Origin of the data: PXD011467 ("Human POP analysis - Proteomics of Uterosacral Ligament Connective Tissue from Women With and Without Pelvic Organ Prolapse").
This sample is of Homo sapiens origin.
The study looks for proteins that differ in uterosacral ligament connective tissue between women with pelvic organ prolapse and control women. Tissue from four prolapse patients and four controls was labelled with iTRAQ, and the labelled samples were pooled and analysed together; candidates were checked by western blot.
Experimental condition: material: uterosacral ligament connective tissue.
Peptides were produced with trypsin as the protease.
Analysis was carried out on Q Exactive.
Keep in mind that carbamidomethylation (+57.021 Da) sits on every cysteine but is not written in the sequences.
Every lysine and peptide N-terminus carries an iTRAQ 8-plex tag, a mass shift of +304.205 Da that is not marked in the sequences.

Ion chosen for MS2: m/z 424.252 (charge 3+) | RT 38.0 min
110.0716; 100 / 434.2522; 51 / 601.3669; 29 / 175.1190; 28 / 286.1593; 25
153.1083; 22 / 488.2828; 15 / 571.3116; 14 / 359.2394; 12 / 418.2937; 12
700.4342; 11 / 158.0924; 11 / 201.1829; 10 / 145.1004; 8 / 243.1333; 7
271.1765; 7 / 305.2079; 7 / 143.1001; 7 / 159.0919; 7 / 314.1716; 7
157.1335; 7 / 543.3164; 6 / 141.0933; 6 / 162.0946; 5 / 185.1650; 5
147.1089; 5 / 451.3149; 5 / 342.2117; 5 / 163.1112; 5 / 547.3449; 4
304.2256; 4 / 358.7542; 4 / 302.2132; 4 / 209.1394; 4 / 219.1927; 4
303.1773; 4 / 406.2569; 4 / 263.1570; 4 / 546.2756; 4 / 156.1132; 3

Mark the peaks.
[(110.0716, "immonium H"), (434.2522, "b1"), (601.3669, "y5"), (175.1190, "y1"), (286.1593, "b2^2"), (488.2828, "y4"), (571.3116, "b2"), (359.2394, "y3"), (700.4342, "y6"), (158.0924, "y1-NH3"), (243.1333, "internal IE"), (271.1765, "y2-NH3"), (314.1716, "internal IEA"), (543.3164, "a2"), (342.2117, "y3-NH3"), (406.2569, "a1")]

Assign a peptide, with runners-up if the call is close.
EHVIEALR
Chance of being right: 99%

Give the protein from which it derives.
Ribosomal protein uL16-like (RPL10L, Q96L21), residues 146 to 153; number of other genes with the same peptide: 1.